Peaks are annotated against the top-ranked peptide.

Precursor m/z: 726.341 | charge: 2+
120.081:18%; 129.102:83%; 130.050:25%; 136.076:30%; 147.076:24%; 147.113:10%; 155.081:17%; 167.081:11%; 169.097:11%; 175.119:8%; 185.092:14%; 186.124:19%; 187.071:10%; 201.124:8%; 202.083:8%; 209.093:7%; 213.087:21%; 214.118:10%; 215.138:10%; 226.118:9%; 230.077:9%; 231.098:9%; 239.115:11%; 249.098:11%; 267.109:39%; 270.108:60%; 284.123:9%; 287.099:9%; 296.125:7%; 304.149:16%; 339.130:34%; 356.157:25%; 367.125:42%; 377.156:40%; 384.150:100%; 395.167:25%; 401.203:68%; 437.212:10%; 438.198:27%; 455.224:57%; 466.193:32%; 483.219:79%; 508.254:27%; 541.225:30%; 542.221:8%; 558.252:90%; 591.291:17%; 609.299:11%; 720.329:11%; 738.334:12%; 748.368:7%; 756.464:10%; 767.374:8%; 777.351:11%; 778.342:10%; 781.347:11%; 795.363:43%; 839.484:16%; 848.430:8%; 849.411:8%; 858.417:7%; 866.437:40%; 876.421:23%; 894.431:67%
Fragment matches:
y6 558.252
b2 267.109
b3 395.167
b4 508.254
b5 609.299
b7 795.363
b8 894.431
y6-NH3 541.225
b2-H2O 249.098
b3-H2O 377.156
b5-H2O 591.291
b6-H2O 720.329
b7-H2O 777.351
b7-NH3 778.342
b8-H2O 876.421
a2 239.115
a7 767.374
a8 866.437
PGD internal 270.108
GDN internal 287.099
PGDN internal 384.150
LTEG internal 401.203
PGDNV internal 483.219
Assignment: HEQLTEGVPGDNVG (confidence 99%)
PTMs: none; Formula: C60H94N18O24; Matched intensity: 54%; Backbone bonds with an ion: 6 of 13; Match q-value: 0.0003; Observed mass: 1450.667 Da; Termini: one end was not made by the enzyme

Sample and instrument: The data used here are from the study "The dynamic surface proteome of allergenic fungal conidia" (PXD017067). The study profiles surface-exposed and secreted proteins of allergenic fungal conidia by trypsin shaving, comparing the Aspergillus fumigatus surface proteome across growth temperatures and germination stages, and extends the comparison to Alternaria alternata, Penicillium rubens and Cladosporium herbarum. Sample details: organism: Alternaria alternata; material: resting conidia. The protease here was trypsin. Data acquired on Q Exactive.